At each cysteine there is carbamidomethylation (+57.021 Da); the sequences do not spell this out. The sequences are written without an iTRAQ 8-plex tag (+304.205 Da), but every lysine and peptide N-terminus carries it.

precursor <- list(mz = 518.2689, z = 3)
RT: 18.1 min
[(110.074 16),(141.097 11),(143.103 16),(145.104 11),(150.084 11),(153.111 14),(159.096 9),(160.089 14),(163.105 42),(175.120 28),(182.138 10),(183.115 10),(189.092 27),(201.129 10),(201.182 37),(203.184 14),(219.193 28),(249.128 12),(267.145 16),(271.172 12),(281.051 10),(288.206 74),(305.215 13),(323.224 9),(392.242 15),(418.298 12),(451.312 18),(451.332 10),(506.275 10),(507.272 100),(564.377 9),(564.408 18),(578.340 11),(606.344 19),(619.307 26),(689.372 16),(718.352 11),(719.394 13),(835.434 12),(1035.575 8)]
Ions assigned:
- y(1), 175.12
- y(2), 288.21
- y(5), 619.31
- b(1), 392.24
- b(2), 507.27
- b(3), 606.34
- b(5), 835.43
- y(2)-NH3, 271.17
- b(4)-H2O, 689.37
- a(3), 578.34
- whole tag, 305.22
Peptide call: SDVTQVESDIR
Reliability: almost certain
Other contenders: nothing close
Elemental formula: C57[13C]7H109N18[15N]O25
Error: -12.8 ppm
Matched intensity: 43%
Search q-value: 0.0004

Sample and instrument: In terms of species, the sample is from Arachis hypogaea. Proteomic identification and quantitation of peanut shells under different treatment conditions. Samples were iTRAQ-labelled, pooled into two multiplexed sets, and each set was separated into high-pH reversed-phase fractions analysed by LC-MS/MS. The peptides come from proteins digested with trypsin. What were the spectra measured on? TripleTOF 5600.